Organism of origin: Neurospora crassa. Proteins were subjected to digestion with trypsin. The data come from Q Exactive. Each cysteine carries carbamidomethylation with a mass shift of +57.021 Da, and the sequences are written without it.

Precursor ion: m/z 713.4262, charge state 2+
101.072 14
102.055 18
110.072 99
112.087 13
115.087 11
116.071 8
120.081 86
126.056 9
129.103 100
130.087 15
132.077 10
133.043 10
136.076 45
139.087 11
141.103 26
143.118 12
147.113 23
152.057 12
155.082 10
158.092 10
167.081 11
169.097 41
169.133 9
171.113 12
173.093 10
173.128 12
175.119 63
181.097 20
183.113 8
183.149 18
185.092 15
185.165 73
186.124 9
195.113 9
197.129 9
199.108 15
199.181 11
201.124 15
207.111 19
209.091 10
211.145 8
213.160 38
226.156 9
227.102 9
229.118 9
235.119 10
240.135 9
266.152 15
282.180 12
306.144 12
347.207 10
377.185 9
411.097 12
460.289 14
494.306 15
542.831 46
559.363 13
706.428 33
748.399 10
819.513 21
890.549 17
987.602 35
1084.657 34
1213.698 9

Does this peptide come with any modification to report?
Negative.

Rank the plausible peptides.
- IVEPPALFVLATR 0.99

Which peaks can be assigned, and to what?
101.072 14 ?
102.055 18 Imm-E
110.072 99 ?
112.087 13 Imm-R-NH3
115.087 11 ?
116.071 8 ?
120.081 86 Imm-F
126.056 9 ?
129.103 100 ?
130.087 15 ?
132.077 10 ?
133.043 10 ?
136.076 45 ?
139.087 11 ?
141.103 26 ?
143.118 12 ?
147.113 23 ?
152.057 12 ?
155.082 10 ?
158.092 10 y1-NH3
167.081 11 ?
169.097 41 ?
169.133 9 ?
171.113 12 ?
173.093 10 ?
173.128 12 ?
175.119 63 y1
181.097 20 ?
183.113 8 ?
183.149 18 ?
185.092 15 ?
185.165 73 a2
186.124 9 ?
195.113 9 ?
197.129 9 ?
199.108 15 ?
199.181 11 ?
201.124 15 ?
207.111 19 ?
209.091 10 ?
211.145 8 ?
213.160 38 b2
226.156 9 ?
227.102 9 ?
229.118 9 ?
235.119 10 ?
240.135 9 ?
266.152 15 internal PPA
282.180 12 internal PAL
306.144 12 ?
347.207 10 y3
377.185 9 ?
411.097 12 ?
460.289 14 y4
494.306 15 y9++
542.831 46 y10++
559.363 13 y5
706.428 33 y6
748.399 10 ?
819.513 21 y7
890.549 17 y8
987.602 35 y9
1084.657 34 y10
1213.698 9 y11

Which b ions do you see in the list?
b2.

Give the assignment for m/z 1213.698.
The signal at m/z 1213.698 corresponds to y11, namely the last 11 residues (EPPALFVLATR), charge 1+.

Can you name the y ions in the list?
y1, y3, y4, y5, y6, y7, y8, y9, y10 and y11.